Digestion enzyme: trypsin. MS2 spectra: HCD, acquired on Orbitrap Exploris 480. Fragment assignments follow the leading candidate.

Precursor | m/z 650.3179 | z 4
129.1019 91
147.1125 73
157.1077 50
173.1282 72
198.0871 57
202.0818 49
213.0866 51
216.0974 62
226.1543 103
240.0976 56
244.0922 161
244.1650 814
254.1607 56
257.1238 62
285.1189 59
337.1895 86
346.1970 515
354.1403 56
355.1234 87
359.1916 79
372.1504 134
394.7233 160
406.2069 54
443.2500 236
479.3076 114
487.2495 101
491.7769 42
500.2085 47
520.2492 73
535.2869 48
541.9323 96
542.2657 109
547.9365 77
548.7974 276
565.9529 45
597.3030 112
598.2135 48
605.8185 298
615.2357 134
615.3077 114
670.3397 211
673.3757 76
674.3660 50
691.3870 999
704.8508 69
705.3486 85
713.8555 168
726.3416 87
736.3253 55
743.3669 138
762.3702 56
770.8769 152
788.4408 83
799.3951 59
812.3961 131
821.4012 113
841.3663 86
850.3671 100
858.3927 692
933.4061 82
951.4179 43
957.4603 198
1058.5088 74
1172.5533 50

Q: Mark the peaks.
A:
mz,ion
147.11,y1
244.17,y2
359.19,y3
487.25,y4
615.31,y5
743.37,y6
858.39,y7
957.46,y8
1058.51,y9
1172.55,y10
254.16,b2
479.31,b4
691.39,b6
346.20,b6++
788.44,b7
394.72,b7++
443.25,b8++
491.78,b9++
548.80,b10++
605.82,b11++
670.34,b12++
713.86,b13++
770.88,b14++
821.40,b15++
547.94,b15+++
129.10,y1-H2O
226.15,y2-H2O
597.30,y5-H2O
726.34,y6-NH3
841.37,y7-NH3
673.38,b6-H2O
674.37,b6-NH3
337.19,b6-H2O++
704.85,b13-H2O++
705.35,b13-NH3++
762.37,b14-NH3++
812.40,b15-H2O++
198.09,internal-NT-H2O
202.08,internal-SN
213.09,internal-PD
216.10,internal-NT
244.09,internal-NE
257.12,internal-QQ
372.15,internal-DQQ
406.21,internal-PPPN
500.21,internal-DQQQ
520.25,internal-PPPNN
535.29,internal-PPKPD

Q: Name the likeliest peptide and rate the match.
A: RPPKPDPPPNNESNTVDQQQDPK - 0.99

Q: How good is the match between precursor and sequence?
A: From the calculated m/z, 650.3190, an error of -1.7 ppm follows.

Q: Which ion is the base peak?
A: The peak at m/z 691.3870 comes from b6, that is, the first 6 residues (RPPKPD), charge 1+.

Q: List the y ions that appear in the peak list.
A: y1, y2, y3, y4, y5, y6, y7, y8, y9 and y10.

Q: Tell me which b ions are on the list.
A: b2, b4, b6, b7, b8, b9, b10, b11, b12, b13, b14 and b15.